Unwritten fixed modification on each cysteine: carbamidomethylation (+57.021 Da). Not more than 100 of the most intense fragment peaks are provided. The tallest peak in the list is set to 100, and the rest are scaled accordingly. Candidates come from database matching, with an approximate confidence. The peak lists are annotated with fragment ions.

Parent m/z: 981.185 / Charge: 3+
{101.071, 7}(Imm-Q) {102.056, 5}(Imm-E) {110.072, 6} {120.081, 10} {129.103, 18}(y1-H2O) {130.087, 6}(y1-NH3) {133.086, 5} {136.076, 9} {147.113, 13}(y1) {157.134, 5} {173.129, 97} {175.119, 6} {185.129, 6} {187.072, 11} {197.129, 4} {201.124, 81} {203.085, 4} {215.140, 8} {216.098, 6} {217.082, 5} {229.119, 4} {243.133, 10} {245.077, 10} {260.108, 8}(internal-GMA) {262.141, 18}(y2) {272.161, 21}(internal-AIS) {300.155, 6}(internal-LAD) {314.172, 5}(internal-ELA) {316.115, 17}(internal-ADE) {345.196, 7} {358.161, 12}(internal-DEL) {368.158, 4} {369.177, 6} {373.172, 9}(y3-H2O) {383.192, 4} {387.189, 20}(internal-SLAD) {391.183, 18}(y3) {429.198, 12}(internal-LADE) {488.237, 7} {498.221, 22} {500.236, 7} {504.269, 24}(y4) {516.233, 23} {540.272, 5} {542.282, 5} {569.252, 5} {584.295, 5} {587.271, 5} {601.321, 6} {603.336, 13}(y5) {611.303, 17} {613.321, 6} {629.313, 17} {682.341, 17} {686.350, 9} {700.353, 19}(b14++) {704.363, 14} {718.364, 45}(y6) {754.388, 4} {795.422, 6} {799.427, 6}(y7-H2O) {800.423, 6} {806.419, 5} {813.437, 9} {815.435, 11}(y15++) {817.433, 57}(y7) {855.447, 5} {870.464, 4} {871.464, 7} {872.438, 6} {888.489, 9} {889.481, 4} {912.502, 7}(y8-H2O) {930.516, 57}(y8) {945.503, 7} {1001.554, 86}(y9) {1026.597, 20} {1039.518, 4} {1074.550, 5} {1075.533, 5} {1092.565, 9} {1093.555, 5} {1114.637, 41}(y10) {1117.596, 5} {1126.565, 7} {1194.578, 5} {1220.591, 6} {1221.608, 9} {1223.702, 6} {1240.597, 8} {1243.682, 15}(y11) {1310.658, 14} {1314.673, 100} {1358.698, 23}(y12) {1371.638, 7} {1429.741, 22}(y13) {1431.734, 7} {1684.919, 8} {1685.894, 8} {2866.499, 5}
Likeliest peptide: [Gln->pyro-Glu]-QVGMACAISILGKSLADELALVDVLEDK - confident, 99%
Modified residues: cyclisation to pyroglutamate on the N-terminus
Intensity explained: 44%
Bonds covered: 15 of 27
Protein: L-lactate dehydrogenase B chain (LDHB, P07195)
Residues: 31-58
Precursor neutral mass: 2940.533 Da
Residues whose order the peaks leave open: Q1-K13

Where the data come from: The origin of the sample is Homo sapiens. Experimental condition: material: cell line; strain: TOV112D. Fragment ions were generated by HCD.